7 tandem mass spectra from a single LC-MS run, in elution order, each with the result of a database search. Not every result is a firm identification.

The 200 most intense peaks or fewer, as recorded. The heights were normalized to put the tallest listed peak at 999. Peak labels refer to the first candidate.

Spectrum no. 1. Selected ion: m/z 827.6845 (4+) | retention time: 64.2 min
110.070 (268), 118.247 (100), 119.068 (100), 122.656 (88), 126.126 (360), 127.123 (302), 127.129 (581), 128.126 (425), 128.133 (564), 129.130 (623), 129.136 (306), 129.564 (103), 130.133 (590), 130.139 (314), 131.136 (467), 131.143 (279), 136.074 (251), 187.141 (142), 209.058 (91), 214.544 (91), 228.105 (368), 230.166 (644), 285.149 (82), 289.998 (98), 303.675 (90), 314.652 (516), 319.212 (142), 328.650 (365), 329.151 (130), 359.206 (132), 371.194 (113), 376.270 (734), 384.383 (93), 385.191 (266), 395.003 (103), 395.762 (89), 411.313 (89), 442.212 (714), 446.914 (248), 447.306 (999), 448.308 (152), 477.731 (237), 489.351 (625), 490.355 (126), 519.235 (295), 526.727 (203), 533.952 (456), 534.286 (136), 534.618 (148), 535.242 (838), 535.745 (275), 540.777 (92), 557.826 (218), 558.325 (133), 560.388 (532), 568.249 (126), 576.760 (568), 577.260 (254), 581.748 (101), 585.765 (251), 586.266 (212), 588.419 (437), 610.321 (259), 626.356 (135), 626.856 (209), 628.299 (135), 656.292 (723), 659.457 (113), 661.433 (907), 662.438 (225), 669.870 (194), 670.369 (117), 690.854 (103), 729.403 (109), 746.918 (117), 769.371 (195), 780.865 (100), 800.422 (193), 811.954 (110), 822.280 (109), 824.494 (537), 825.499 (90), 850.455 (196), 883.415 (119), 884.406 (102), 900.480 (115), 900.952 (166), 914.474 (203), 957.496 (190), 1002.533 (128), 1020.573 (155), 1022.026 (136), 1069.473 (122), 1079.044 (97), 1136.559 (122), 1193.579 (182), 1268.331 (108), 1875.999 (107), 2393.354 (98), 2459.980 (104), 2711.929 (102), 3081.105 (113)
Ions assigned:
376.270: y1 +K(tmt)
447.306: y2 +A
560.388: y3 +I
661.433: y4 +T
824.494: y5 +Y
359.206: b1 +(tmt)-E
519.235: b2 +C(cam)
656.292: b3 +H
328.650: b3^2
769.371: b4 +L
385.191: b4^2
883.415: b5 +N
442.212: b5^2
477.731: b6^2 +A
1069.473: b7 +D
535.242: b7^2
585.765: b8^2 +T
900.952: b12^2
957.496: b13^2 +L
1022.026: b14^2 +Q(deam)
1079.044: b15^2 +N
1020.573: y7-NH3
526.727: b7-NH3^2
576.760: b8-H2O^2
628.299: a3
110.070: imm(H)
136.074: imm(Y)
230.166: cleaved tag
126.126: tag reporter
127.123: tag reporter
127.129: tag reporter
128.126: tag reporter
128.133: tag reporter
129.130: tag reporter
129.136: tag reporter
130.133: tag reporter
130.139: tag reporter
131.136: tag reporter
131.143: tag reporter
329.151: b3^2 iso1
448.308: y2 iso1
535.745: b7^2 iso1
577.260: b8-H2O^2 iso1
586.266: b8^2 iso1
662.438: y4 iso1
825.499: y5 iso1
First choice: (tmt)-EC(cam)HLNADTVSSK(tmt)LQ(deam)NNNVYTIAK(tmt)
Certainty: doubtful, 30%
Not ruled out: (tmt)-EC(cam)HLNADTVSSK(tmt)LQN(deam)NNVYTIAK(tmt) - doubtful, 30%; (tmt)-EC(cam)HLNADTVSSK(tmt)LQNN(deam)NVYTIAK(tmt) - doubtful, 10%; (tmt)-EC(cam)HLNADTVSSK(tmt)LQNNN(deam)VYTIAK(tmt) - doubtful, 10%

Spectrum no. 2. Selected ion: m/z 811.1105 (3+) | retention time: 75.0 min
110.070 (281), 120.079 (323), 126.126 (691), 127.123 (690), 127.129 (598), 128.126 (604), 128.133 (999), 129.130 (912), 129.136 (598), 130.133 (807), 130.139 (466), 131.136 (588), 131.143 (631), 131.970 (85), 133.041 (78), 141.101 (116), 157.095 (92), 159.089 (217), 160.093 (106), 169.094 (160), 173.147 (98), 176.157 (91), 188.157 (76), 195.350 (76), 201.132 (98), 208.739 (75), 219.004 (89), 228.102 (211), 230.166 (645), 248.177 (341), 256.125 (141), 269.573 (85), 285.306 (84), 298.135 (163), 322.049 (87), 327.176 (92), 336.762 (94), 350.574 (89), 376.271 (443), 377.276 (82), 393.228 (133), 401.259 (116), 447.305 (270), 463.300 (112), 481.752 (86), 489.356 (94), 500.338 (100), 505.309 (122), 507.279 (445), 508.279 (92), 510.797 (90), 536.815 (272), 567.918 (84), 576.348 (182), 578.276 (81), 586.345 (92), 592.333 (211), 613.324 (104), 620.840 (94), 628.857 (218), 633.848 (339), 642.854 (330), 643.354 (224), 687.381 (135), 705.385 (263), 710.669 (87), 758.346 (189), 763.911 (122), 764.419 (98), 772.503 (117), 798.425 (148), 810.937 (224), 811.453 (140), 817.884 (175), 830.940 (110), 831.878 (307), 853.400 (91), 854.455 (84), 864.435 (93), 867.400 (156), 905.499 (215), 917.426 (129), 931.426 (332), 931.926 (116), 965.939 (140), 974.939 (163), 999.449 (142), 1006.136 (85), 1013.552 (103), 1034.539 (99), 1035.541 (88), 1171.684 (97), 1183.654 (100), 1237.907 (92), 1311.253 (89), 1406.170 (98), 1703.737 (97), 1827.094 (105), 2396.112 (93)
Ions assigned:
376.271: y1 +K(tmt)
447.305: y2 +A
576.348: y3 +E
705.385: y4 +E
905.499: y6 +SL
1034.539: y7 +E
401.259: b3^2 +(tmt)-K(tmt)VD
1013.552: b5 +DD(-h2o)
507.279: b5^2
1183.654: b7 +LG
592.333: b7^2
642.854: b8^2 +T
763.911: b10^2 +IE
687.381: y4-H2O
633.848: b8-H2O^2
798.425: b11-H2O^2
230.166: cleaved tag
126.126: tag reporter
127.123: tag reporter
127.129: tag reporter
128.126: tag reporter
128.133: tag reporter
129.130: tag reporter
129.136: tag reporter
130.133: tag reporter
130.139: tag reporter
131.136: tag reporter
131.143: tag reporter
377.276: y1 iso1
643.354: b8^2 iso1
764.419: b10^2 iso1
1035.541: y7 iso1
First choice: (tmt)-K(tmt)VDDD(-h2o)LGTIESLEEAK(tmt)
Certainty: tentative, 45%
Not ruled out: (tmt)-K(tmt)VDD(-h2o)DLGTIESLEEAK(tmt) - tentative, 45%
Too few site-determining ions to place the modification firmly.

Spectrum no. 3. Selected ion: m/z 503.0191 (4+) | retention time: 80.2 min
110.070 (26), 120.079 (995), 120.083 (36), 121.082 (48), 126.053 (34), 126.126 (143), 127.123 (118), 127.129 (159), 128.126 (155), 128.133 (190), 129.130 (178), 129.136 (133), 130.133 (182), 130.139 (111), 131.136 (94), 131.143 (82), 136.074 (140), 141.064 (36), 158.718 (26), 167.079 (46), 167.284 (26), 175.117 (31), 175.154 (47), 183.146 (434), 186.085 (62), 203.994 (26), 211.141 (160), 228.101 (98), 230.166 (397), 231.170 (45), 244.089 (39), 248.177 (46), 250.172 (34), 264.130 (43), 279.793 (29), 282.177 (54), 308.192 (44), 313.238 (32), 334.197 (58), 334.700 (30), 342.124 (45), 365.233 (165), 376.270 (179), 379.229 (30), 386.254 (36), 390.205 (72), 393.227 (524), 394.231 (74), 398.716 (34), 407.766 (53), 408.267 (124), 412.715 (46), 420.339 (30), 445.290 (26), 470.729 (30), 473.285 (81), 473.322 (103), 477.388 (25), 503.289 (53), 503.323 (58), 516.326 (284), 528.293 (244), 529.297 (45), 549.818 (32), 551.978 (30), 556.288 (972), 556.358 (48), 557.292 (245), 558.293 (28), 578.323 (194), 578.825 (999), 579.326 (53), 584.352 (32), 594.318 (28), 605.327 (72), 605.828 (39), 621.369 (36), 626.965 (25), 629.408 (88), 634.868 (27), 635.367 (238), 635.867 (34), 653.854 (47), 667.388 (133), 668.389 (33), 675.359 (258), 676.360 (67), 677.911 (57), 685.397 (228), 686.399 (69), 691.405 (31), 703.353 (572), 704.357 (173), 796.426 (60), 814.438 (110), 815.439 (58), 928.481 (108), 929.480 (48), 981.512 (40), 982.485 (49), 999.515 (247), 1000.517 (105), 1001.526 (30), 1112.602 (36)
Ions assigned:
376.270: y1 +K(tmt)
473.322: y2 +P
556.358: y3 +T(-h2o)
685.397: y4 +E
814.438: y5 +E
928.481: y6 +N
999.515: y7 +A
1112.602: y8 +I
605.327: y9^2 +P
653.854: y10^2 +P
393.227: b1 +(tmt)-Y
556.288: b2 +Y
703.353: b3 +F
667.388: y4-H2O
334.197: y4-H2O^2
796.426: y5-H2O
398.716: y5-H2O^2
981.512: y7-H2O
982.485: y7-NH3
365.233: a1
528.293: a2
675.359: a3
183.146: int. PI-CO
186.085: int. AN
211.141: int. PI
244.089: int. NE
282.177: int. PIA
308.192: int. PPI
342.124: int. EET(-h2o)
379.229: int. PPIA
120.079: imm(F)
136.074: imm(Y)
230.166: cleaved tag
126.126: tag reporter
127.123: tag reporter
127.129: tag reporter
128.126: tag reporter
128.133: tag reporter
129.130: tag reporter
129.136: tag reporter
130.133: tag reporter
130.139: tag reporter
131.136: tag reporter
131.143: tag reporter
121.082: imm(F) iso1
231.170: cleaved tag iso1
334.700: y4-H2O^2 iso1
394.231: b1 iso1
529.297: a2 iso1
557.292: b2 iso1
558.293: b2 iso2
605.828: y9^2 iso1
668.389: y4-H2O iso1
676.360: a3 iso1
686.399: y4 iso1
704.357: b3 iso1
815.439: y5 iso1
929.480: y6 iso1
1000.517: y7 iso1
1001.526: y7 iso2
First choice: (tmt)-YYFPPIANEET(-h2o)PK(tmt)
Certainty: fairly confident, 85%
Mods: a TMT 6/10/11-plex tag on the N-terminus, dehydration on T11 and a TMT 6/10/11-plex tag on K13 | Elemental formula: C91[13C]8H143N17[15N]2O25 | Precursor mass error: -11.9 ppm

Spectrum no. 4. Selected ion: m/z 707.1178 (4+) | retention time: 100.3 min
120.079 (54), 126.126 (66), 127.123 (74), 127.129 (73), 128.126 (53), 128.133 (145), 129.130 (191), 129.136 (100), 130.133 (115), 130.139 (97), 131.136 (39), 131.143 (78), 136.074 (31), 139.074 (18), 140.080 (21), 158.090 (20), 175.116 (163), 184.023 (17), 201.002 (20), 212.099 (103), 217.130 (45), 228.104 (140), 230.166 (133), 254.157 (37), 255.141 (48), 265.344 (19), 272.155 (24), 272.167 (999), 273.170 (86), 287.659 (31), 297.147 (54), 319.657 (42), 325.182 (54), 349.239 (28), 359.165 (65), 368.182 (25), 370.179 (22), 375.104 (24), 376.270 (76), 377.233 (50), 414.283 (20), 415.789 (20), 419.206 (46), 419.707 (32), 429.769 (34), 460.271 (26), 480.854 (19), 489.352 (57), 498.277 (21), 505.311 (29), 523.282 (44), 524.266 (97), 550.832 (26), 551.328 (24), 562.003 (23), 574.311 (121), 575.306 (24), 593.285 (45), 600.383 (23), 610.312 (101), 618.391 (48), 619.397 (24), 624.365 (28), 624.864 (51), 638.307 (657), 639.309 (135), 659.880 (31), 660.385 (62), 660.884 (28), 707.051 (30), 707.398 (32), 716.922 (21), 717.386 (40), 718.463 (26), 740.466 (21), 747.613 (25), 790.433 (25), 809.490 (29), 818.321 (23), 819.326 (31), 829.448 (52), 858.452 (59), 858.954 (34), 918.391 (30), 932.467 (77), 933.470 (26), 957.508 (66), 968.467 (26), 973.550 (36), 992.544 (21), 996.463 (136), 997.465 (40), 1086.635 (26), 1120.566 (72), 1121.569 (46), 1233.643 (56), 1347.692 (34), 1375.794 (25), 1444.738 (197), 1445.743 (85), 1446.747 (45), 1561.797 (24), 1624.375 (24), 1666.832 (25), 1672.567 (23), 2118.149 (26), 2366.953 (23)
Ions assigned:
175.116: y1 +R
272.167: y2 +P
858.452: y12^2
377.233: b1 +(tmt)-F
524.266: b2 +M(ox)
638.307: b3 +N
996.463: b6 +PFN
158.090: y1-NH3
254.157: y2-H2O
255.141: y2-NH3
460.271: b2-CH4SO
574.311: b3-CH4SO
932.467: b6-CH4SO
349.239: a1
610.312: a3
968.467: a6
212.099: int. NP
325.182: int. NLP
359.165: int. NPF
600.383: int. K(tmt)LE
973.550: int. PNLYQK(tmt)
120.079: imm(F)
136.074: imm(Y)
230.166: cleaved tag
126.126: tag reporter
127.123: tag reporter
127.129: tag reporter
128.126: tag reporter
128.133: tag reporter
129.130: tag reporter
129.136: tag reporter
130.133: tag reporter
130.139: tag reporter
131.136: tag reporter
131.143: tag reporter
273.170: y2 iso1
639.309: b3 iso1
858.954: y12^2 iso1
933.470: b6-CH4SO iso1
997.465: b6 iso1
First choice: (tmt)-FM(ox)NPFNLPNLYQK(tmt)LENDPR selected as M+1
Certainty: fairly confident, 90%
Mods: a TMT 6/10/11-plex tag on the N-terminus, oxidation on M2 and a TMT 6/10/11-plex tag on K13 | Elemental formula: C123[13C]8H200N30[15N]2O35S

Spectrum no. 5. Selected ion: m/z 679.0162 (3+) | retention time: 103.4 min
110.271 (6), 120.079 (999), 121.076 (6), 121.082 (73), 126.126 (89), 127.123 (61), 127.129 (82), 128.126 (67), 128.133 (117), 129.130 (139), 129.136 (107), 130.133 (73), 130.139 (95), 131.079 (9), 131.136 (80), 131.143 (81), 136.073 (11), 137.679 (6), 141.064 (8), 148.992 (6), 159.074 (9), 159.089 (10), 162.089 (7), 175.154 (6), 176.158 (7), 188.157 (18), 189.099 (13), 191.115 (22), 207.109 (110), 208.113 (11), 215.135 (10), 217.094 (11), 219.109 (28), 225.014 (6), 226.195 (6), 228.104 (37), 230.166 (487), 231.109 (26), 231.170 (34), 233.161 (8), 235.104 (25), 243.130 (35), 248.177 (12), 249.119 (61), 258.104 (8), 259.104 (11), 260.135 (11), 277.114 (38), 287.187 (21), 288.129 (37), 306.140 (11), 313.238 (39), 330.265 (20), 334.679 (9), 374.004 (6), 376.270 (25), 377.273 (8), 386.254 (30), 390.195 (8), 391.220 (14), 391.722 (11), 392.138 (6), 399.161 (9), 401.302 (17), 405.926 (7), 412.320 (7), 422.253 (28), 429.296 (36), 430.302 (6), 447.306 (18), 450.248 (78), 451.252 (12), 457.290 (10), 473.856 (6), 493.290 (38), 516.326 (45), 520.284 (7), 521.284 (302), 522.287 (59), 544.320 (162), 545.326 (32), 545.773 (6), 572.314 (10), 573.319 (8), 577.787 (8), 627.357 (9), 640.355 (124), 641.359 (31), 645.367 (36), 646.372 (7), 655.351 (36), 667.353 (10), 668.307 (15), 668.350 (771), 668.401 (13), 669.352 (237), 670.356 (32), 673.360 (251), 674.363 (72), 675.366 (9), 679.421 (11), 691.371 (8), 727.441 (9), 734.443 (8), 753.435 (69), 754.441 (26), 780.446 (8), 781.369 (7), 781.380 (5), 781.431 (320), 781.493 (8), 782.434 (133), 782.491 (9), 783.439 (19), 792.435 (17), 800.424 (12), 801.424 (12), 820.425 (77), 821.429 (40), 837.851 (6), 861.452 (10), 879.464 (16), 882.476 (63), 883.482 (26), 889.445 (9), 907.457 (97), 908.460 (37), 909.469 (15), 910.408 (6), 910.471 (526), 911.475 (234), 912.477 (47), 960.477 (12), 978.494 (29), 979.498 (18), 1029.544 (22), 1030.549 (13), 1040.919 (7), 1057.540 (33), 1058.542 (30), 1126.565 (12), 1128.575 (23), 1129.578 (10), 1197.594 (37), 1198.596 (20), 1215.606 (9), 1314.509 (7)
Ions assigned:
376.270: y1 +K(tmt)
447.306: y2 +A
544.320: y3 +D(-h2o)
673.360: y4 +E
820.425: y5 +F
907.457: y6 +S
978.494: y7 +A
287.187: b1 +(tmt)-G
450.248: b2 +Y
521.284: b3 +A
668.350: b4 +F
781.431: b5 +I
910.471: b6 +E
1057.540: b7 +F
1128.575: b8 +A
1215.606: b9 +S
429.296: y2-H2O
655.351: y4-H2O
889.445: y6-H2O
960.477: y7-H2O
1197.594: b9-H2O
422.253: a2
493.290: a3
640.355: a4
753.435: a5
882.476: a6
1029.544: a7
131.079: int. AS-CO
141.064: int. AS-H2O
159.074: int. AS
191.115: int. AF-CO
207.109: int. YA-CO
215.135: int. IE-CO
219.109: int. AF
235.104: int. YA
243.130: int. IE
249.119: int. EF-CO
259.104: int. EF-H2O
277.114: int. EF
288.129: int. FAS-H2O
306.140: int. FAS
390.195: int. FIE
120.079: imm(F)
136.073: imm(Y)
230.166: cleaved tag
126.126: tag reporter
127.123: tag reporter
127.129: tag reporter
128.126: tag reporter
128.133: tag reporter
129.130: tag reporter
129.136: tag reporter
130.133: tag reporter
130.139: tag reporter
131.136: tag reporter
131.143: tag reporter
121.082: imm(F) iso1
208.113: int. YA-CO iso1
231.170: cleaved tag iso1
377.273: y1 iso1
430.302: y2-H2O iso1
451.252: b2 iso1
522.287: b3 iso1
545.326: y3 iso1
641.359: a4 iso1
669.352: b4 iso1
670.356: b4 iso2
674.363: y4 iso1
675.366: y4 iso2
754.441: a5 iso1
782.434: b5 iso1
783.439: b5 iso2
821.429: y5 iso1
883.482: a6 iso1
908.460: y6 iso1
909.469: y6 iso2
911.475: b6 iso1
912.477: b6 iso2
979.498: y7 iso1
1030.549: a7 iso1
1058.542: b7 iso1
1129.578: b8 iso1
1198.596: b9-H2O iso1
First choice: (tmt)-GYAFIEFASFED(-h2o)AK(tmt)
Certainty: fairly confident, 90%
Mods: a TMT 6/10/11-plex tag on the N-terminus, dehydration on D12 and a TMT 6/10/11-plex tag on K14 | Elemental formula: C92[13C]8H141N17[15N]2O26 | Precursor mass error: -11.6 ppm

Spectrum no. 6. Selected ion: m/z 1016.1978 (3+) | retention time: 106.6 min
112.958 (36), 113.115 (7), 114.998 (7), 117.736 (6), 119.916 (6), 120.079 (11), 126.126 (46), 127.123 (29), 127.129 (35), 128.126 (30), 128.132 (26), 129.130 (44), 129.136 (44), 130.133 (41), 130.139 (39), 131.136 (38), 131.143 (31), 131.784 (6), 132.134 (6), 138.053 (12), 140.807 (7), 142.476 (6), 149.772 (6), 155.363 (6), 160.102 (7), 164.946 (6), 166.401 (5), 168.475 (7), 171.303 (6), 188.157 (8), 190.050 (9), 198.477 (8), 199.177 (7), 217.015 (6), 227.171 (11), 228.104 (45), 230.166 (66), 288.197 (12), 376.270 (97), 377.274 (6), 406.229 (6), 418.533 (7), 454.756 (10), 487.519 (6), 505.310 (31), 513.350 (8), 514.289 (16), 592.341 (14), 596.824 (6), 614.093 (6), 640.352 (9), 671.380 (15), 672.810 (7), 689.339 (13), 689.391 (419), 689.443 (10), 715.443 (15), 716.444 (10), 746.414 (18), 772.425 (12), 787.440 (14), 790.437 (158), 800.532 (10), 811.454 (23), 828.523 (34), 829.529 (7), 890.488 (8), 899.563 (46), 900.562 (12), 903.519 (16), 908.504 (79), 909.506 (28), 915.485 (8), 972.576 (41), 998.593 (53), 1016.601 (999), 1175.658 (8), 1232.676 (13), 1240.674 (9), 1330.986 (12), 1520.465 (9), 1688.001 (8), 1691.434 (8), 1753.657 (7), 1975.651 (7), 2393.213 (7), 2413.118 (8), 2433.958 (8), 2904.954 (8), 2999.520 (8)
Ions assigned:
288.197: y2 +LR
514.289: y4 +PE
811.454: y7 +PSL
406.229: y7^2
908.504: y8 +P
454.756: y8^2
1175.658: y11 +PGL
1232.676: y12 +G
513.350: b3 +(tmt)-LGL
715.443: b5 +TT
828.523: b6 +L
899.563: b7 +A
1240.674: b10 +PED
890.488: y8-H2O
800.532: a6
230.166: cleaved tag
126.126: tag reporter
127.123: tag reporter
127.129: tag reporter
128.126: tag reporter
128.132: tag reporter
129.130: tag reporter
129.136: tag reporter
130.133: tag reporter
130.139: tag reporter
131.136: tag reporter
131.143: tag reporter
716.444: b5 iso1
829.529: b6 iso1
900.562: b7 iso1
909.506: y8 iso1
First choice: (tmt)-LGLTTLAPEDM(ox)GPGAGSGPGLPPSLPELR selected as M+1
Certainty: leaning, 75%
Not ruled out: (tmt)-LGLTTLAPEDMGP(ox)GAGSGPGLPPSLPELR selected as M+1 - doubtful, 15%
Too few site-determining ions to place the modification firmly.

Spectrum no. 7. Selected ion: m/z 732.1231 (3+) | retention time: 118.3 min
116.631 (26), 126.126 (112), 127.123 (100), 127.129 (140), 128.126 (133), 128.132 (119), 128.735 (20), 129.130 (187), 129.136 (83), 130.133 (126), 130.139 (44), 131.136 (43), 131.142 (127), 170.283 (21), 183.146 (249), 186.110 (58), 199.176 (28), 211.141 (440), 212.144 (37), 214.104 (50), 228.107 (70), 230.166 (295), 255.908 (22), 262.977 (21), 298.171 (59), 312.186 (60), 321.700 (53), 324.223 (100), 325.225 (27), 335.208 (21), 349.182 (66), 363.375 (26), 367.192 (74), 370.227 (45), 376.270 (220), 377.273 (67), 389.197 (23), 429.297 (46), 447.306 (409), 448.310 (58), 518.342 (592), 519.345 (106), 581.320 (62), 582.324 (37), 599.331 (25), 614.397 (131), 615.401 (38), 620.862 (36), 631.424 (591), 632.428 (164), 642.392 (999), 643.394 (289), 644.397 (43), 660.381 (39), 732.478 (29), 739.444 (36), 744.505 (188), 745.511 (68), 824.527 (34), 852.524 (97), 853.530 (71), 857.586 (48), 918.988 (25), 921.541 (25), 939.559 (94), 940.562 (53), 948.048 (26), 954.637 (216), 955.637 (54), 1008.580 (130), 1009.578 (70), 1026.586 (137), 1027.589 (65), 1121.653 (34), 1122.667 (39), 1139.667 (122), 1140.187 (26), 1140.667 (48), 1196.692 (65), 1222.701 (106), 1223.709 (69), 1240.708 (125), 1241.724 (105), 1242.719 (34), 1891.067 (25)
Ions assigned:
376.270: y1 +K(tmt)
447.306: y2 +A
518.342: y3 +A
631.424: y4 +L
744.505: y5 +I
857.586: y6 +L
429.297: y6^2
954.637: y7 +P
642.392: b3 +(tmt)-LAK(succ)
321.700: b3^2
739.444: b4 +P
370.227: b4^2
852.524: b5 +L
939.559: b6 +S
1026.586: b7 +S
1139.667: b8 +L
1240.708: b9 +T
620.862: b9^2
921.541: b6-H2O
1008.580: b7-H2O
1121.653: b8-H2O
1222.701: b9-H2O
660.381: b10-H2O^2
614.397: a3
824.527: a5
183.146: int. PL-CO
211.141: int. PL
298.171: int. PLS
312.186: int. LTP
324.223: int. PLI
389.197: int. SSLT
599.331: int. PLSSLT
230.166: cleaved tag
126.126: tag reporter
127.123: tag reporter
127.129: tag reporter
128.126: tag reporter
128.132: tag reporter
129.130: tag reporter
129.136: tag reporter
130.133: tag reporter
130.139: tag reporter
131.136: tag reporter
131.142: tag reporter
212.144: int. PL iso1
325.225: int. PLI iso1
377.273: y1 iso1
448.310: y2 iso1
519.345: y3 iso1
615.401: a3 iso1
632.428: y4 iso1
643.394: b3 iso1
644.397: b3 iso2
745.511: y5 iso1
853.530: b5 iso1
940.562: b6 iso1
955.637: y7 iso1
1009.578: b7-H2O iso1
1027.589: b7 iso1
1140.667: b8 iso1
1223.709: b9-H2O iso1
First choice: (tmt)-LAK(succ)PLSSLTPLILAAK(tmt)
Certainty: tentative, 45%
Not ruled out: (tmt)-LAK(succ)PLSSLTPLIIAAK(tmt) - tentative, 45%
I/L variants: identical fragment masses.

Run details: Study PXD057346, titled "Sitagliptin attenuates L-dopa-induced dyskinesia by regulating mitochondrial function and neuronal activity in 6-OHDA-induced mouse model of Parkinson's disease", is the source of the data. The analysed material came from Mus musculus. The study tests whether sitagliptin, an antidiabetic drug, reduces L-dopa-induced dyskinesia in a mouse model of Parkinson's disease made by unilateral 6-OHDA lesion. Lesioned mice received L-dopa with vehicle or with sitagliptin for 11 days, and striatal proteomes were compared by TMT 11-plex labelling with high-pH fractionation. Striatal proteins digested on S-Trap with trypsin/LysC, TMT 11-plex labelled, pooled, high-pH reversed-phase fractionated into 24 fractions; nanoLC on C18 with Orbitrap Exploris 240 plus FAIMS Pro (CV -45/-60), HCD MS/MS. Proteins were subjected to digestion with trypsin. The instrument in this experiment was Orbitrap Exploris 240; ions were fragmented by HCD.